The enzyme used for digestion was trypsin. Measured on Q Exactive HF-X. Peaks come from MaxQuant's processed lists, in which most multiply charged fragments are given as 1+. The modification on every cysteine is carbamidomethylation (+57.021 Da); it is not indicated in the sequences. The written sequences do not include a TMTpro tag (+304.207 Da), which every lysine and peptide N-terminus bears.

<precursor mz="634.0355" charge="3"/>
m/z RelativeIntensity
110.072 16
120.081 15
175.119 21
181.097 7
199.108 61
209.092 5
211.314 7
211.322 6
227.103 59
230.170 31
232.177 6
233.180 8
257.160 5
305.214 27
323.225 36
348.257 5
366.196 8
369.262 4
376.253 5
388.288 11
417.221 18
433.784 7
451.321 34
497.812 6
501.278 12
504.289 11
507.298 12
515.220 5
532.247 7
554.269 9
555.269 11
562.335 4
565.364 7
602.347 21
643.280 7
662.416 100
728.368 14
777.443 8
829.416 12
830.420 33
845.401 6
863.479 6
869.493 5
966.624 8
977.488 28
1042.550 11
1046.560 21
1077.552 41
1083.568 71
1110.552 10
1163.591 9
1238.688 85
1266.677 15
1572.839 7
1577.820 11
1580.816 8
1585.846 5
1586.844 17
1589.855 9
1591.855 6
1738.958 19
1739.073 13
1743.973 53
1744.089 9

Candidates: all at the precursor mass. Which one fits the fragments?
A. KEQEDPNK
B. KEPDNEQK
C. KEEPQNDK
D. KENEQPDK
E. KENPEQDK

Answer: A
Tally of matched b and y ions: 10 for A, 4 for B, 4 for C, 4 for D and 4 for E.

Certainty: 0.99
Peak identities:
305.21,whole tag
369.26,b1^2
433.78,b2^2
451.32,y1
497.81,b3^2
562.34,b4^2
565.36,y2
662.42,y3
777.44,y4
966.62,a3
1163.59,y7
1238.69,b5